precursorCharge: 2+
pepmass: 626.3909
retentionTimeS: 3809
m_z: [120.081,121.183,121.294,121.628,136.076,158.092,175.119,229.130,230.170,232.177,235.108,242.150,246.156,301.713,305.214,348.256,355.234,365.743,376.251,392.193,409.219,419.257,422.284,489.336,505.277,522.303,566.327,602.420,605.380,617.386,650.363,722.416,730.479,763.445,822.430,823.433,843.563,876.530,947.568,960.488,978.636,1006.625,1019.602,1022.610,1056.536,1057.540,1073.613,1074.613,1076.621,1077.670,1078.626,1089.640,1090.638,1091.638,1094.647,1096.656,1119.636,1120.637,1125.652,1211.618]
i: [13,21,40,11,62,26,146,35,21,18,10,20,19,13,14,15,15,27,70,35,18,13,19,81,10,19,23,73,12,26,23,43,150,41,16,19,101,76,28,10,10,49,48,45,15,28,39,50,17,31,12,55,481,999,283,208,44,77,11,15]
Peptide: [TMTpro]-ALIQLYAR [99%]
Modifications: a TMTpro tag on the N-terminus
Molecular formula: C52[13C]7H99N13[15N]2O14
Share of listed intensity explained: 29%
Bond coverage: 7 of 7
Source protein: Exportin-7 (Xpo7, Q9EPK7)
Protein positions: 107-114
Species: Mus musculus
Neutral mass: 1250.767 Da
Termini: one end was not made by the enzyme
Ions assigned: 136.076 [immonium Y]; 158.092 [y(1)-NH3]; 175.119 [y(1)]; 229.130 [y(2)-NH3]; 246.156 [y(2)]; 305.214 [tag ion]; 348.256 [a(1)]; 355.234 [int. LIQ]; 376.251 [b(1)]; 392.193 [y(3)-NH3]; 409.219 [y(3)]; 489.336 [b(2)]; 505.277 [y(4)-NH3]; 522.303 [y(4)]; 602.420 [b(3)]; 617.386 [precursor-H2O++]; 650.363 [y(5)]; 730.479 [b(4)]; 763.445 [y(6)]; 843.563 [b(5)]; 876.530 [y(7)]; 978.636 [a(6)]; 1006.625 [b(6)]; 1077.670 [b(7)]

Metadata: Organism(s): Mus musculus. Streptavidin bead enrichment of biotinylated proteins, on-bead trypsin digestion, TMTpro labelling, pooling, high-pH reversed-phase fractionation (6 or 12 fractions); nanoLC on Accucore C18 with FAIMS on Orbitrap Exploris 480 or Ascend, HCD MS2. Experimental condition: extract: streptavidin-enriched biotinylated proteins; fraction: fraction 11. Digestion of the proteins employed trypsin. Dissociation method: HCD.